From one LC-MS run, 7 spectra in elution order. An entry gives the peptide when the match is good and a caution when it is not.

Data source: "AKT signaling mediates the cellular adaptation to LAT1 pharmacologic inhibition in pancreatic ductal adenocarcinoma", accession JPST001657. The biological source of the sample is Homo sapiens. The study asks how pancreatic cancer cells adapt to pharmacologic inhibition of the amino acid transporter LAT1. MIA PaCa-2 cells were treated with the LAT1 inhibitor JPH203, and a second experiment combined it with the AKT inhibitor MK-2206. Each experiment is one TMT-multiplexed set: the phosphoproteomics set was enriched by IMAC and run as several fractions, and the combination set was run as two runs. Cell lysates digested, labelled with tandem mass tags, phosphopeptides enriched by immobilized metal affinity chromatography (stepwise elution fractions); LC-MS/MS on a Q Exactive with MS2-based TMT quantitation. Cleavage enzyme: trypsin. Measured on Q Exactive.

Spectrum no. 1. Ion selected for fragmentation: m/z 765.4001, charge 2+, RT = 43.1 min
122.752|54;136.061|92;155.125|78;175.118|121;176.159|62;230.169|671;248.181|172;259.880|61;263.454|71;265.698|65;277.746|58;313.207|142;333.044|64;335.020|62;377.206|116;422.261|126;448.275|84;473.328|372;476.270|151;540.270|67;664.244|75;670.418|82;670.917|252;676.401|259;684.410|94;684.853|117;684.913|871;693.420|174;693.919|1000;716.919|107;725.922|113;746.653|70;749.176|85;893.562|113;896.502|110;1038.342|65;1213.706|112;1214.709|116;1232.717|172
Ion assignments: 473.328 [y2 +PK(tmt)], 377.206 [b1 +(tmt)-M(ox)], 540.270 [b2 +Y], 476.270 [b2-CH4SO], 230.169 [intact tag]
Sequences that fit:
* (tmt)-M(ox)YPPRS(ph)PK(tmt) (probable)
Modified residues: a TMT 6/10/11-plex tag on the N-terminus, oxidation on M1, phosphorylation on S6 and a TMT 6/10/11-plex tag on K8 | Formula: C60[13C]8H111N14[15N]2O19PS | Calculated mass: 1528.7879 Da | Bonds covered: 3 of 7

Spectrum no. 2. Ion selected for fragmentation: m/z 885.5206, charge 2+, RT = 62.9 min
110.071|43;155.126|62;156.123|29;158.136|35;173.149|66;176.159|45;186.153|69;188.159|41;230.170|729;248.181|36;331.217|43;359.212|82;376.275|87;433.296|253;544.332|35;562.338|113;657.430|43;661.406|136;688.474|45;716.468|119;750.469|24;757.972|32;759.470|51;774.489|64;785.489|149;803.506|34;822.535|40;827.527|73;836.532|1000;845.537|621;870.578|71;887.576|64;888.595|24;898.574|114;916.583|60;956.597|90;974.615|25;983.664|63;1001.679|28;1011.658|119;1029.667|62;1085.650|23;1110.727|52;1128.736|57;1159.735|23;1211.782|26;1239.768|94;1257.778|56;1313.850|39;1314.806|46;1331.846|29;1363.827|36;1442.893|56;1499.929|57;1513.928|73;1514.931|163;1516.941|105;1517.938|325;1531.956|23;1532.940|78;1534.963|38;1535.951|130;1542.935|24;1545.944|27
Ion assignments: 376.275 [y1 +K(tmt)], 433.296 [y2 +G], 562.338 [y3 +E], 661.406 [y4 +V], 774.489 [y5 +I], 887.576 [y6 +L], 359.212 [b1 +(tmt)-E], 716.468 [b2 +K(tmt)], 544.332 [y3-H2O], 956.597 [y7-H3PO4], 1313.850 [y8-H3PO4], 657.430 [y8-H3PO4++], 785.489 [b3-H3PO4], 898.574 [b4-H3PO4], 1011.658 [b5-H3PO4], 1110.727 [b6-H3PO4], 1239.768 [b7-H3PO4], 331.217 [a1], 688.474 [a2], 836.532 [precursor-H3PO4++], 230.170 [intact tag]
Sequences that fit:
* (tmt)-EK(tmt)S(ph)LIVEGK(tmt) (confident)
Modified residues: a TMT 6/10/11-plex tag on the N-terminus, a TMT 6/10/11-plex tag on K2, phosphorylation on S3 and a TMT 6/10/11-plex tag on K9 | Formula: C68[13C]12H140N14[15N]3O24P | Calculated mass: 1769.0308 Da | Bonds covered: 8 of 8

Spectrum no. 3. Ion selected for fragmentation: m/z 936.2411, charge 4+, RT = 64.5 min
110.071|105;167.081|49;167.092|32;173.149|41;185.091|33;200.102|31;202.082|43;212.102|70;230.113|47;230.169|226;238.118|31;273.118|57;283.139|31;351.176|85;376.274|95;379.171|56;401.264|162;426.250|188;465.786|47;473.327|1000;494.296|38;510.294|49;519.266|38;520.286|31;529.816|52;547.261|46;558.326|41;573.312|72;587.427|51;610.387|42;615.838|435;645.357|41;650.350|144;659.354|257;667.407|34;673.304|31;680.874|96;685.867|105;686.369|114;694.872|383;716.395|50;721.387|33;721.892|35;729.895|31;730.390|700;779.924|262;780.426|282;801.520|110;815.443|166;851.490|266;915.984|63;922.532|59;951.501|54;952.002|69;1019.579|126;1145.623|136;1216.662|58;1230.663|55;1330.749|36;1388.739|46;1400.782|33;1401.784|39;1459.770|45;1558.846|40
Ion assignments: 376.274 [y1 +K(tmt)], 473.327 [y2 +P], 610.387 [y3 +H], 667.407 [y4 +G], 851.490 [y6 +PS], 426.250 [y6++], 922.532 [y7 +A], 1019.579 [y8 +P], 510.294 [y8++], 587.427 [b1 +(tmt)-K(tmt)], 801.520 [b3 +VD], 401.264 [b3++], 465.786 [b4++ +E], 494.296 [b5++ +G], 529.816 [b6++ +A], 558.326 [b7++ +G], 1230.663 [b8 +D], 615.838 [b8++], 659.354 [b9++ +S], 1388.739 [b10 +A], 694.872 [b10++], 1459.770 [b11 +A], 730.390 [b11++], 1558.846 [b12 +V], 779.924 [b12++], 815.443 [b13++ +A], 915.984 [b16++ +SGG], 951.501 [b17++ +A], 1145.623 [y10-H3PO4], 573.312 [y10-H3PO4++], 1216.662 [y11-H3PO4], 1400.782 [y13-H3PO4], 650.350 [b9-H2O++], 685.867 [b10-H2O++], 721.387 [b11-H2O++], 167.081 [int. PS-H2O], 185.091 [int. PS], 200.102 [int. AQ], 202.082 [int. SGG], 212.102 [int. QT-H2O], 230.113 [int. QT], 273.118 [int. ASGG], 379.171 [int. PSGH], 547.261 [int. PAPSGH], 110.071 [imm(H)], 230.169 [intact tag], 686.369 [b10-H2O++ iso1], 721.892 [b11-H2O++ iso1], 780.426 [b12++ iso1], 952.002 [b17++ iso1], 1401.784 [y13-H3PO4 iso1]
Sequences that fit:
* (tmt)-K(tmt)VDEGAGDSAAVASGGAQTLALAGS(ph)PAPSGHPK(tmt) (confident)
Modified residues: a TMT 6/10/11-plex tag on the N-terminus, a TMT 6/10/11-plex tag on K1, phosphorylation on S25 and a TMT 6/10/11-plex tag on K33 | Formula: C149[13C]12H265N41[15N]3O55P | Calculated mass: 3740.9343 Da | Bonds covered: 21 of 32

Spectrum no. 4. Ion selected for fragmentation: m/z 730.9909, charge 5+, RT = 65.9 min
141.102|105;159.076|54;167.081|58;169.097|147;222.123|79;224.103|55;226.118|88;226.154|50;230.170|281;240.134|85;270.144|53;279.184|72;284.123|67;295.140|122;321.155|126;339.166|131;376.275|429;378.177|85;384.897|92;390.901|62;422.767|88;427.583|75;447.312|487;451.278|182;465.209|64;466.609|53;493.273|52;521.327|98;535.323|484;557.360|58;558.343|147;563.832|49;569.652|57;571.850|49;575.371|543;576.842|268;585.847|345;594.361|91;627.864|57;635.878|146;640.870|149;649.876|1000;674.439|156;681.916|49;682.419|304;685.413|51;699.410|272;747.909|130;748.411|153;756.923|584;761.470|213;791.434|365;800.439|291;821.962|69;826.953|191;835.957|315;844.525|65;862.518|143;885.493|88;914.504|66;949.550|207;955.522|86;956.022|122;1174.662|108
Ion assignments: 376.275 [y1 +K(tmt)], 447.312 [y2 +A], 575.371 [y3 +Q], 674.439 [y4 +V], 761.470 [y5 +S], 862.518 [y6 +T], 949.550 [y7 +S], 1174.662 [y9 +PQ], 844.525 [b3 +(tmt)-K(tmt)QE], 422.767 [b3++], 451.278 [b4++ +G], 535.323 [b6++ +PA], 585.847 [b7++ +T], 649.876 [b8++ +Q], 699.410 [b9++ +V], 756.923 [b10++ +D], 800.439 [b11++ +S], 835.957 [b12++ +A], 885.493 [b13++ +V], 557.360 [y3-H2O], 558.343 [y3-NH3], 576.842 [b7-H2O++], 640.870 [b8-H2O++], 748.411 [b10-NH3++], 791.434 [b11-H2O++], 826.953 [b12-H2O++], 955.522 [b15-H3PO4++], 141.102 [int. PA-CO], 159.076 [int. SA], 169.097 [int. PA], 226.118 [int. PQ], 270.144 [int. PAT], 284.123 [int. EGP], 230.170 [intact tag], 956.022 [b15-H3PO4++ iso1]
Sequences that fit:
* (tmt)-K(tmt)QEGPATQVDSAVGT(ph)LPATSPQSTSVQAK(tmt) (possible)
* (tmt)-K(tmt)QEGPATQVDSAVGTLPATS(ph)PQSTSVQAK(tmt) (unlikely)
* (tmt)-K(tmt)QEGPATQVDSAVGTLPAT(ph)SPQSTSVQAK(tmt) (unlikely)
The site of the modification is ambiguous.

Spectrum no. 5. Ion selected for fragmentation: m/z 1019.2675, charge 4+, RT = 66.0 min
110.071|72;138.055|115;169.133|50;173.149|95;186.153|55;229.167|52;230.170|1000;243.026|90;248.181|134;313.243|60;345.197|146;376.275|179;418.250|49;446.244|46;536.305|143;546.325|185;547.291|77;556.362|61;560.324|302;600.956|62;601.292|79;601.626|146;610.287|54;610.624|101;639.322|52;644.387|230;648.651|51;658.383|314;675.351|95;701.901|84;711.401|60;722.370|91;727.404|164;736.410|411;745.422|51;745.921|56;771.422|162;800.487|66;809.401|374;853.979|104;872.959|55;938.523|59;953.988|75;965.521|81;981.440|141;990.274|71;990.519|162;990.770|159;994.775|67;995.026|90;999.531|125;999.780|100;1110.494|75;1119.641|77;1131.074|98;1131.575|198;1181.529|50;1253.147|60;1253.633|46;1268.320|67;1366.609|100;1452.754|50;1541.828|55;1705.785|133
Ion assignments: 376.275 [y1 +K(tmt)], 536.305 [y2 +C(cam)], 722.370 [y4 +GE], 809.401 [y5 +S], 1110.494 [y8 +EGD], 1181.529 [y9 +A], 1366.609 [y11 +GQ], 1705.785 [y14 +PLE], 1131.074 [y17++ +PTK(tmt)], 1253.147 [y19++ +PF], 345.197 [b1 +(tmt)-D], 446.244 [b2 +T], 547.291 [b3 +T], 675.351 [b4 +Q], 1119.641 [b6 +SK(tmt)], 560.324 [b6++], 658.383 [b8++ +PV], 701.901 [b9++ +S], 736.410 [b10-H3PO4++], 418.250 [a2], 994.775 [precursor-H3PO4++++], 556.362 [int. PTK(tmt)], 800.487 [int. PFPTK(tmt)], 230.170 [intact tag], 995.026 [precursor-H3PO4++++ iso1], 1131.575 [y17++ iso1]
Sequences that fit:
* (tmt)-DTTQSK(tmt)PVSS(ph)PFPTK(tmt)PLEGQAEGDSGEC(cam)K(tmt) (confident)
Modified residues: a TMT 6/10/11-plex tag on the N-terminus, a TMT 6/10/11-plex tag on K6, phosphorylation on S10, a TMT 6/10/11-plex tag on K15, carbamidomethylation on C28 and a TMT 6/10/11-plex tag on K29 | Formula: C161[13C]16H286N39[15N]4O61PS | Calculated mass: 4073.0476 Da | Bonds covered: 17 of 28

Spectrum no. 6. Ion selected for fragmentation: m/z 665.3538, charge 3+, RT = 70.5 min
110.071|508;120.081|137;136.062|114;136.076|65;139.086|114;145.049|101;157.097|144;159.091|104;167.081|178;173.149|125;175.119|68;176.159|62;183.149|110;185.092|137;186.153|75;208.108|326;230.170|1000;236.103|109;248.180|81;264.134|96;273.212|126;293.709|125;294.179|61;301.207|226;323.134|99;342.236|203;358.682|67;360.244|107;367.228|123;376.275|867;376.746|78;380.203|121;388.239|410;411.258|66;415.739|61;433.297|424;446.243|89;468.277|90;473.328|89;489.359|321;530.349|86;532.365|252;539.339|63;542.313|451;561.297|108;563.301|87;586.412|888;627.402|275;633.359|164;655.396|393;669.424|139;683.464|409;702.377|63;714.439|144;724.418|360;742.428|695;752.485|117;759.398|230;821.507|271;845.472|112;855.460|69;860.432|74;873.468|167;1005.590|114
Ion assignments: 376.275 [y1 +K(tmt)], 489.359 [y2 +I], 586.412 [y3 +P], 293.709 [y3++], 683.464 [y4 +P], 342.236 [y4++], 561.297 [y8++], 301.207 [b1 +(tmt)-A], 388.239 [b2 +S], 542.313 [b4 +PG], 655.396 [b5 +L], 742.428 [b6 +S], 873.468 [b7 +M], 752.485 [y5-H3PO4], 376.746 [y5-H3PO4++], 724.418 [b6-H2O], 855.460 [b7-H2O], 273.212 [a1], 360.244 [a2], 627.402 [a5], 714.439 [a6], 845.472 [a7], 157.097 [int. SP-CO], 167.081 [int. SP-H2O], 185.092 [int. SP], 230.170 [intact tag]
Sequences that fit:
* (tmt)-ASPGLSMPSSS(ph)PPIK(tmt) (probable)
Modified residues: a TMT 6/10/11-plex tag on the N-terminus, phosphorylation on S11 and a TMT 6/10/11-plex tag on K15 | Formula: C79[13C]8H147N18[15N]2O28PS | Calculated mass: 1993.0361 Da | Bonds covered: 10 of 14

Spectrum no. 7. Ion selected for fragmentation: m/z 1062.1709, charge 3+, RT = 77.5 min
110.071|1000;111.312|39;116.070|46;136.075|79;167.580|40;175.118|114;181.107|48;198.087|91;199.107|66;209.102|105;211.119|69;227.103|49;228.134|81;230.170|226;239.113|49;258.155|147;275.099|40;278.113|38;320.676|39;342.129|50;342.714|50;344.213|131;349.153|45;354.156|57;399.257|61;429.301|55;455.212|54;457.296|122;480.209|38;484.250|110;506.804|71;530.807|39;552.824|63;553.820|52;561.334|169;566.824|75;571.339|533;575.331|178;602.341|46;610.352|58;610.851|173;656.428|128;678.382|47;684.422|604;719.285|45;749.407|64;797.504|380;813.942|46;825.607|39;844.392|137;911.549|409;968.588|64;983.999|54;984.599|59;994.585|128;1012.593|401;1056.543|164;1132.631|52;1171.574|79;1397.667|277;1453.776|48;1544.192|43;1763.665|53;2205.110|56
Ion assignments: 175.118 [y1 +R], 344.213 [b1 +(tmt)-N], 457.296 [b2 +L], 571.339 [b3 +N], 684.422 [b4 +I], 797.504 [b5 +I], 911.549 [b6 +N], 1012.593 [b7 +T], 575.331 [b8++ +H], 610.851 [b9++ +A], 749.407 [b11++ +YN], 983.999 [b15++], 258.155 [y2-CH4SO], 484.250 [y4-CH4SO], 994.585 [b7-H2O], 1132.631 [b8-NH3], 602.341 [b9-NH3++], 429.301 [a2], 656.428 [a4], 984.599 [a7], 181.107 [int. HA-CO], 199.107 [int. PE-CO], 209.102 [int. HA], 211.119 [int. TH-CO], 227.103 [int. PE], 228.134 [int. LN], 239.113 [int. TH], 278.113 [int. YN], 342.129 [int. PED], 349.153 [int. AYN], 455.212 [int. PEDL], 110.071 [imm(H)], 136.075 [imm(Y)], 230.170 [intact tag]
Sequences that fit:
* (tmt)-NLNIINTHAYNQPEDLVYS(ph)QPEM(ox)R (likely)
* (tmt)-NLNIINTHAYNQPEDLVY(ph)SQPEM(ox)R (unlikely)
The site of the modification is ambiguous.